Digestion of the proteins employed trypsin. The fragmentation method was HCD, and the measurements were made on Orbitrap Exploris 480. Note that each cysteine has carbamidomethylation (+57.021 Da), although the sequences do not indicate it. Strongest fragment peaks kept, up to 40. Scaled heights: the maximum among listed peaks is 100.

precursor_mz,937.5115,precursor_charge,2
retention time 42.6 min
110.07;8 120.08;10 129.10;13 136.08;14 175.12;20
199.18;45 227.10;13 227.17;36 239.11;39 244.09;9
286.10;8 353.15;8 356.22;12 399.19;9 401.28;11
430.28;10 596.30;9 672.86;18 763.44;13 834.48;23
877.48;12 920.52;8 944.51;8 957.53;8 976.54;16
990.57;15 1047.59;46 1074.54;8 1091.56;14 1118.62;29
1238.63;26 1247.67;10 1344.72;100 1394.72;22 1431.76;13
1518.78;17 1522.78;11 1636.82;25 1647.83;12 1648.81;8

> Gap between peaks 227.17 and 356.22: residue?
The spacing of 129.05 matches glutamate (E), whose residue mass is 129.04.

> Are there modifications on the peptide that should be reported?
No, there is none to report.

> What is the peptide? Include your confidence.
LIESSPEAGGVASFVGVVR (0.90)

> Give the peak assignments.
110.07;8[?] 120.08;10[Imm-F] 129.10;13[?] 136.08;14[?] 175.12;20[y1]
199.18;45[a2] 227.10;13[PE internal] 227.17;36[b2] 239.11;39[?] 244.09;9[?]
286.10;8[?] 353.15;8[?] 356.22;12[b3] 399.19;9[?] 401.28;11[?]
430.28;10[y4] 596.30;9[?] 672.86;18[y14 2+] 763.44;13[y7] 834.48;23[y8]
877.48;12[?] 920.52;8[?] 944.51;8[?] 957.53;8[?] 976.54;16[?]
990.57;15[y10] 1047.59;46[y11] 1074.54;8[?] 1091.56;14[?] 1118.62;29[y12]
1238.63;26[?] 1247.67;10[y13] 1344.72;100[y14] 1394.72;22[?] 1431.76;13[y15]
1518.78;17[y16] 1522.78;11[?] 1636.82;25[?] 1647.83;12[y17] 1648.81;8[?]
Likely interfering peptide: THNQGVFDVYTPDILR (2+, m/z 937.98): b2 239.11, b3 353.15, y3 401.28, y7 877.48, y8 976.54, y9 1091.56, y10 1238.63, y12 1394.72, y13 1522.78, y14 1636.82